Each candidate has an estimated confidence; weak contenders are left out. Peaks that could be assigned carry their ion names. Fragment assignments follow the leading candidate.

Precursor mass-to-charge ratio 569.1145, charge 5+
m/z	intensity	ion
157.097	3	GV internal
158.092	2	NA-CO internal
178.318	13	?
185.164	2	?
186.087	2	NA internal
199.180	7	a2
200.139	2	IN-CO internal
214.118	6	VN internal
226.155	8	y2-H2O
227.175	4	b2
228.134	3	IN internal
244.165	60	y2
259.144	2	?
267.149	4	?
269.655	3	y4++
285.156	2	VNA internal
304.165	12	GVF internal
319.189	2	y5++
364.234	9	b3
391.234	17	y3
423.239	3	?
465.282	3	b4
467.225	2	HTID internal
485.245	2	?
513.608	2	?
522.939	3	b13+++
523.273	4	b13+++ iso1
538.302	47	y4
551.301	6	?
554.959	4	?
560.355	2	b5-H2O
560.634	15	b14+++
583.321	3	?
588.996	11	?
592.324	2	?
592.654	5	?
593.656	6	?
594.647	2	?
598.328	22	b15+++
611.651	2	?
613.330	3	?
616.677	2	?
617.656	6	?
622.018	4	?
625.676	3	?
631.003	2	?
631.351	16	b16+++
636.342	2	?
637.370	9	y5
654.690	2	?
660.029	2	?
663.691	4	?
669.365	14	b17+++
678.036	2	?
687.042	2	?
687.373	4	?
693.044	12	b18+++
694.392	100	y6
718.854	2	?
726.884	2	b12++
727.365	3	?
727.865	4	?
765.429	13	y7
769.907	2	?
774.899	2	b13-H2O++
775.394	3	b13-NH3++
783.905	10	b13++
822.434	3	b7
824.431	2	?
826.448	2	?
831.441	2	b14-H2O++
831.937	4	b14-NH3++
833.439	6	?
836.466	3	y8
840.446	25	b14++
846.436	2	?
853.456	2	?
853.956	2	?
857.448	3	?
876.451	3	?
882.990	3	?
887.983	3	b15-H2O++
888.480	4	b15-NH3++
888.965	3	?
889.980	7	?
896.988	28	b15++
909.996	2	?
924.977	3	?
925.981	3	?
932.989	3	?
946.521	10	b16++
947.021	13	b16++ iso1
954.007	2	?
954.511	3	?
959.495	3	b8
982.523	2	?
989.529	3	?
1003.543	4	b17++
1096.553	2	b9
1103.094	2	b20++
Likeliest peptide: LLHTIDEHHKDINLLVNAAGVFFPK, confident
PTMs: none
Calculated mass: 2840.5337 Da
Mass error: +0.8 ppm
Order not shown by the fragments: I5-E7, K10-I12, P24-K25

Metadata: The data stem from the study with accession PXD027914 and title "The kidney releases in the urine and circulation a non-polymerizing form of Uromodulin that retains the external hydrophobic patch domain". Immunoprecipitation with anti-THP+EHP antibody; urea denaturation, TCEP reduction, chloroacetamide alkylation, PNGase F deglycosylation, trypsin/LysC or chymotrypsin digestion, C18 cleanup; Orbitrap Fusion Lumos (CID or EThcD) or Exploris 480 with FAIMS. Recorded for this sample: organism: Homo sapiens; method: Orbitrap Fusion Lumos, trypsin digest, EThcD. Enzymatic digestion was performed using trypsin. The peptide ions were fragmented by HCD.